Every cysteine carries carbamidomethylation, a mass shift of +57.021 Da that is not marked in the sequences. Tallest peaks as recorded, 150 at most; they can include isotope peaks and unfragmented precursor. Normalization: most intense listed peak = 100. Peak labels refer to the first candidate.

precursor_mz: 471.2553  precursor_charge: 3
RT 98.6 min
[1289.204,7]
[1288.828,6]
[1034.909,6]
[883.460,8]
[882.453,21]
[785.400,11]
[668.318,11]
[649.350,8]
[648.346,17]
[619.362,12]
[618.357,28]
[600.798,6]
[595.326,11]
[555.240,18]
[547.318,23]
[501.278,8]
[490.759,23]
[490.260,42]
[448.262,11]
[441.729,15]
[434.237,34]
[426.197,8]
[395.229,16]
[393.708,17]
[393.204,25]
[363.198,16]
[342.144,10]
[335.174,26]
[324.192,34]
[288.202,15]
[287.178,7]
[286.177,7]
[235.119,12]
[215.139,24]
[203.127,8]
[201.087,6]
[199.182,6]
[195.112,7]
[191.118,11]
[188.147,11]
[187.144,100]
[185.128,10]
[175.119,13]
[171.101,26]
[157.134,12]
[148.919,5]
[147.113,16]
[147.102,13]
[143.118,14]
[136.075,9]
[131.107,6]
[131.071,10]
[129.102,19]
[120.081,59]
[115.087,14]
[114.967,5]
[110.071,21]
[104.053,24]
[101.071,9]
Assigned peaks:
| m/z | ion |
|---|---|
| 175.119 | y1 |
| 501.278 | y5 |
| 648.346 | y6 |
| 785.400 | y7 |
| 393.204 | y7++ |
| 882.453 | y8 |
| 441.729 | y8++ |
| 490.260 | y9++ |
| 215.139 | b2 |
| 286.177 | b3 |
| 187.144 | a2 |
| 157.134 | int. LA-CO |
| 185.128 | int. LA |
| 195.112 | int. PP |
| 235.119 | int. PH |
| 110.071 | Imm-H |
| 120.081 | Imm-F |
| 188.147 | a2 isotope |
| 393.708 | y7++ isotope |
| 490.759 | y9++ isotope |
| 649.350 | y6 isotope |
| 883.460 | y8 isotope |
Potential peptides:
* TLAFPPHFSPAAR	99%
Theoretical neutral mass: 1410.7408 Da; Explained intensity: 48%; Backbone bonds with an ion: 8 of 12; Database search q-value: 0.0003; Protein: protein-serine/threonine phosphatase (CHLRE_10g443550v5, A0A2K3DAN5); Organism: Chlamydomonas reinhardtii; Neutral mass: 1410.744 Da; Stretches of unproven order: T1-L2, S9-A12

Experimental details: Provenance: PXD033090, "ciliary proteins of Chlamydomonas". The material is from Chlamydomonas reinhardtii. Cilia isolated by pH shock deciliation and sucrose gradient; RIPA lysis, acetone precipitation, reduction/alkylation, trypsin digestion in SDC; nano-LC C18 (EASY-nLC1200) on Q Exactive HF-X, DDA top 20 HCD; label-free quantification. Digestion protease: trypsin. The peptide ions were fragmented by HCD.